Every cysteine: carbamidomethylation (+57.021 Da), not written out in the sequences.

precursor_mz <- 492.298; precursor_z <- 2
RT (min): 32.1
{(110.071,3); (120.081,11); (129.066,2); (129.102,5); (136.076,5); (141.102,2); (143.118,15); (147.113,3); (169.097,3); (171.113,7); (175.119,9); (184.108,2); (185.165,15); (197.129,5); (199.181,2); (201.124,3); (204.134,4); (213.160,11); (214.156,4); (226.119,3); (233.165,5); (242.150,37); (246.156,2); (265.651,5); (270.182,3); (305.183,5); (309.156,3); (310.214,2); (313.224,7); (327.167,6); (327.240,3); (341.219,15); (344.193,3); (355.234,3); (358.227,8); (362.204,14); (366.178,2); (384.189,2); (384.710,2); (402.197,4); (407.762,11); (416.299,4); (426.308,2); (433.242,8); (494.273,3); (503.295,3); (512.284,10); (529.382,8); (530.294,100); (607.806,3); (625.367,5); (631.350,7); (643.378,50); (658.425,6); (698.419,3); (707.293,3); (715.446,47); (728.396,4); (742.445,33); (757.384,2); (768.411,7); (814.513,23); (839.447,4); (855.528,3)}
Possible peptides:
  QKSVSIPPK - strong
Modifications: none
Formula: C44H78N12O13
From protein: Dynein heavy chain domain-containing protein 1 (DNHD1, Q96M86)
Taxon: Homo sapiens
Precursor neutral mass: 982.581 Da
Residues whose order the peaks leave open: K2-S3, V4-S5
What each peak is:
530.294	b5
643.378	b6
341.219	y3
362.204	b7-NH3++
512.284	b5-H2O
327.167	b3-NH3
625.367	b6-H2O
129.102	y1-H2O
265.651	b5++
147.113	y1
344.193	b3
855.528	y8

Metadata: Species sampled: Homo sapiens. Experimental condition: strain: HEK293T; material: cells; genotype: control vector; treatment: control (empty vector); extract: anti-Flag immunoprecipitation. The proteins had been digested by trypsin. The instrument was Orbitrap Fusion Lumos, and the fragmentation method was HCD.